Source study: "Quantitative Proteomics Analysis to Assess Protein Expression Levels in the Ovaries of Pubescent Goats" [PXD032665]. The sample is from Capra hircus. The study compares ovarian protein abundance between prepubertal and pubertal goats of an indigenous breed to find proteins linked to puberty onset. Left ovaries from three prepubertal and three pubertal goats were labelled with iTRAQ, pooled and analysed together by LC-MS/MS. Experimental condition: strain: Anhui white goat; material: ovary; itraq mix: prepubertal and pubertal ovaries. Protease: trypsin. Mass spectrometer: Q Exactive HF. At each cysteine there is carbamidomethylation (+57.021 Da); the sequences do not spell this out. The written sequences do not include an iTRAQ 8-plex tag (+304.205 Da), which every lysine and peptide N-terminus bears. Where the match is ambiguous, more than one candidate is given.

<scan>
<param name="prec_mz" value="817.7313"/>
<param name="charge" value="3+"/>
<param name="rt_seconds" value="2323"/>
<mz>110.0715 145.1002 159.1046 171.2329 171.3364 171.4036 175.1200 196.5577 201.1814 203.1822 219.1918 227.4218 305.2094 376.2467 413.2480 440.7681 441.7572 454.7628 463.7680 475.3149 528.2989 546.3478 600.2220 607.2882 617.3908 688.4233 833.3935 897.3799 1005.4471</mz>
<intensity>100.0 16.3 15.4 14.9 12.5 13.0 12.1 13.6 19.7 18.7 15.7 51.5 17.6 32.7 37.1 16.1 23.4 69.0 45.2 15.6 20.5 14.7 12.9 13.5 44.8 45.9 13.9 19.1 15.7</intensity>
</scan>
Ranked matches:
1. AVAAAHTFFVGNPEHM[+15.9949]EM[+15.9949]R 90%
Modifications: oxidation on M16 and oxidation on M18
Calculated monoisotopic mass: 2450.1778 Da
Precursor error: -2.3 ppm
Bond coverage: 8 of 18
Source protein: procollagen-proline 3-dioxygenase (P3H1, A0A452DXU4)
Residues: 162-180
Precursor neutral mass: 2450.172 Da
Order taken from the database: F8-M18
What each peak is: 175.1200 y1; 376.2467 b1; 475.3149 b2; 546.3478 b3; 617.3908 b4; 688.4233 b5; 413.2480 b6 2+; 463.7680 b7 2+; 897.3799 y7-CH4SO; 454.7628 b7-H2O 2+; 528.2989 b8-H2O 2+; 110.0715 imm H; 305.2094 whole tag